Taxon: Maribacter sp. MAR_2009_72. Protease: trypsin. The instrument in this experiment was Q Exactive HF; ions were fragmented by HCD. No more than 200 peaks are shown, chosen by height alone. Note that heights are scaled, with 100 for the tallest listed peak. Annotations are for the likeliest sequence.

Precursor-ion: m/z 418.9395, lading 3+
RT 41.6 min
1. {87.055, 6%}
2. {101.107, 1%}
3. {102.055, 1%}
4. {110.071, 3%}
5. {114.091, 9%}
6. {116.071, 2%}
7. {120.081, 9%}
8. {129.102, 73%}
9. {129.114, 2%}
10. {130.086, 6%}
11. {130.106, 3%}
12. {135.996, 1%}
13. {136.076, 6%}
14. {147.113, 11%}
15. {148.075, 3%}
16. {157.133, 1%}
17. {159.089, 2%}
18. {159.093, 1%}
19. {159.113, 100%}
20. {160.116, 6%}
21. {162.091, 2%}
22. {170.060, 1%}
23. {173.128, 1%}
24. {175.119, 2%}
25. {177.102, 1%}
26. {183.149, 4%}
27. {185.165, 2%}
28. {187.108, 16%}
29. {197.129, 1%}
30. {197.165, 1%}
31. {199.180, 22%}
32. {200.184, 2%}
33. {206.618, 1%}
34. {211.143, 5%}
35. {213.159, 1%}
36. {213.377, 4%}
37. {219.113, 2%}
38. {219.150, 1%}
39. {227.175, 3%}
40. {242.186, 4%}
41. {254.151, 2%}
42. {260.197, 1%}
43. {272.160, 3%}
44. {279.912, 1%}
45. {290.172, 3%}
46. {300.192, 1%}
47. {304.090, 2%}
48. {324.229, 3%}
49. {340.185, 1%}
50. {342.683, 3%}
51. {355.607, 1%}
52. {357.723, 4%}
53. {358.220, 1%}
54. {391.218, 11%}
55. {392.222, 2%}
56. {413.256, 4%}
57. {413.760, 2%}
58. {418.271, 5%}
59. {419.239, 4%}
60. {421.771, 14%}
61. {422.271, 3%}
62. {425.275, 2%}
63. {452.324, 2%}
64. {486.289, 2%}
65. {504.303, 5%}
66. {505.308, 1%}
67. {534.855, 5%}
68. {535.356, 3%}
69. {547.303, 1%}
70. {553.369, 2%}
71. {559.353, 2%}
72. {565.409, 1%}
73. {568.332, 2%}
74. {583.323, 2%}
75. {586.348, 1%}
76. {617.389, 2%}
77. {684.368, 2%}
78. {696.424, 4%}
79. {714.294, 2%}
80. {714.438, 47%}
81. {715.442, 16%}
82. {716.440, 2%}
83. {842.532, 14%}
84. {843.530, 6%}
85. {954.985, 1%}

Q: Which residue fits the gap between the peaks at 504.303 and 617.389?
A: Taking the difference yields 113.086, in agreement with leucine or isoleucine (L/I), residue mass 113.084.

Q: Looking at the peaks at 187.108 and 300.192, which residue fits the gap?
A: Between the peaks lies a gap of 113.084, matching leucine or isoleucine (L/I), for which the residue mass is 113.084.

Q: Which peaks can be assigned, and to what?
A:
ion	m/z
y1 +K	147.113
y2 +E(me)	290.172
y3 +T	391.218
y4 +I	504.303
y5 +I	617.389
y6 +P	714.438
y6^2	357.723
y7 +K	842.532
y7^2	421.771
y9^2 +LI	534.855
b2 +SV	187.108
b3 +L	300.192
y1-H2O	129.102
y1-NH3	130.086
y2-H2O	272.160
y4-H2O	486.289
y6-H2O	696.424
a2	159.113
internal PI-CO	183.149
internal VL-CO	185.165
internal LI-CO	199.180
internal PI	211.143
internal VL	213.159
internal LI	227.175
internal IK	242.186
internal PII	324.229
internal PIIT	425.275
internal LIKP	452.324
internal PIITE(me)	568.332
immonium K	101.107
y1-H2O+i	130.106
a2+i	160.116
internal LI-CO+i	200.184
y3+i	392.222
y7^2+i	422.271
y4+i	505.308
y9^2+i	535.356
y6+i	715.442
y6+2i	716.440
y7+i	843.530

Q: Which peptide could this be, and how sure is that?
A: SVLIKPIITE(me)K [high]